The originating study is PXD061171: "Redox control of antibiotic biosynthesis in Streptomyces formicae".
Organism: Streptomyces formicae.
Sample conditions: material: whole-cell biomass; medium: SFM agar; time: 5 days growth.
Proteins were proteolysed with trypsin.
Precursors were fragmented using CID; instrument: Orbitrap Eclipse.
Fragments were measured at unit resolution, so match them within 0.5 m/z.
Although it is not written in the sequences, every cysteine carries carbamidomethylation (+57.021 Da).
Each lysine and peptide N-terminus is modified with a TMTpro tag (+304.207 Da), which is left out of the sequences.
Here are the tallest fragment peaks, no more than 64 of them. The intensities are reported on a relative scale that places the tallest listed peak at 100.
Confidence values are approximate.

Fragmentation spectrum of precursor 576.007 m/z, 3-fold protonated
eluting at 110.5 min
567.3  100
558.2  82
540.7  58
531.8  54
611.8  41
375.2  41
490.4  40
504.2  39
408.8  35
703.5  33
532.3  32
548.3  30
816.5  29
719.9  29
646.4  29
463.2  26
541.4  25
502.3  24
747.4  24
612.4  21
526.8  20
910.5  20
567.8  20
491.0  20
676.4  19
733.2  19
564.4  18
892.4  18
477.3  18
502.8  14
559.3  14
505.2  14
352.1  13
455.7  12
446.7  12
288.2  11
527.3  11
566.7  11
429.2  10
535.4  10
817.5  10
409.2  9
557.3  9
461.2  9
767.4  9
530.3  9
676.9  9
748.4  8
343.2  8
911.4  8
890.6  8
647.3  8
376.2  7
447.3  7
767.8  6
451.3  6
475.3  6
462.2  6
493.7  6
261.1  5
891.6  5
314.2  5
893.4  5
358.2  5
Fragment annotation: y2 = 288.2, y3 = 375.2, y4 = 504.2, y6 = 646.4, y7 = 747.4, y8 = 910.5, y8 2+ = 455.7, b4 = 703.5, b5 = 816.5, b6 2+ = 490.4, b7 2+ = 540.7, b9 2+ = 611.8, b10 2+ = 676.4, b11 2+ = 719.9, y3-NH3 = 358.2, y5-H2O = 557.3, y5-NH3 = 558.2, b7-H2O 2+ = 531.8, b8-H2O 2+ = 567.3, y3 iso1 = 376.2, y4 iso1 = 505.2, y5-NH3 iso1 = 559.3, y6 iso1 = 647.3, y7 iso1 = 748.4, b5 iso1 = 817.5, y8 iso1 = 911.4
Suggested sequence: LATILYTAAESLR - very strong
Chemical formula: C72[13C]7H133N17[15N]2O23; Calculated mass: 1724.9997 Da; Backbone bonds with an ion: 7 of 12; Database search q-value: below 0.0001; Source protein: Methionine--tRNA ligase (metG, A0ABY3WHZ4); Protein positions: 464-476; Species: Streptomyces formicae; Order taken from the database: L1-I4, L12-R13